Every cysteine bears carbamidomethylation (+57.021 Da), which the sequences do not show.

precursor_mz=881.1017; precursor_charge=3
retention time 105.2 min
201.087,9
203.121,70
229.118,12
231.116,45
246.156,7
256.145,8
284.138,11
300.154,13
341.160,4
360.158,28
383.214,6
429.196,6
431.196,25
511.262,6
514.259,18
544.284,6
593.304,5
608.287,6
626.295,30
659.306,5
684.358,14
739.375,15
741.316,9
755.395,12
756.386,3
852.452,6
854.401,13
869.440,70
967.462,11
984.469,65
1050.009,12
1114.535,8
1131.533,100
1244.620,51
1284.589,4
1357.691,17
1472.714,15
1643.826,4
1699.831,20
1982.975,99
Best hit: MVEALDPWGGLDIIFN[+0.9840]NAGIMHAR
Assignment confidence: 0.95
Precursor mass error: +0.2 ppm
Backbone bonds with an ion: 17 of 23
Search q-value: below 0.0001
From protein: Uncharacterized protein (SMACR_05988, A0A8S8ZXA1)
Position in protein: 77-100
Neutral mass: 2640.283 Da
Stretches of unproven order: M1-V2, P7-W8, G9-L11, G19-I20, A23-R24
Assigned peaks:
246.156  y2
383.214  y3
514.259  y4
684.358  y6
755.395  y7
869.440  y8
984.469  y9
1131.533  y10
1244.620  y11
1357.691  y12
1472.714  y13
1699.831  y16
1982.975  y18
231.116  b2
360.158  b3
431.196  b4
544.284  b5
659.306  b6
1284.589  b12
203.121  a2
201.087  internal-EA
229.118  internal-VE
256.145  internal-PW-28
284.138  internal-PW
300.154  internal-VEA
341.160  internal-PWG
429.196  internal-EALD
511.262  internal-PWGGL
626.295  internal-PWGGLD

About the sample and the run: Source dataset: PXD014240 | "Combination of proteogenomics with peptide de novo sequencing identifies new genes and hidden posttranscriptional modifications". The sample is from Sordaria macrospora. Recorded for this sample: strain: R19027 (wild type); genotype: wild type; genome: PRJNA391581; material: mycelium; time: 7 days; medium: BMM liquid medium; method: trypsin digestion, pH 8. Proteolysis: trypsin.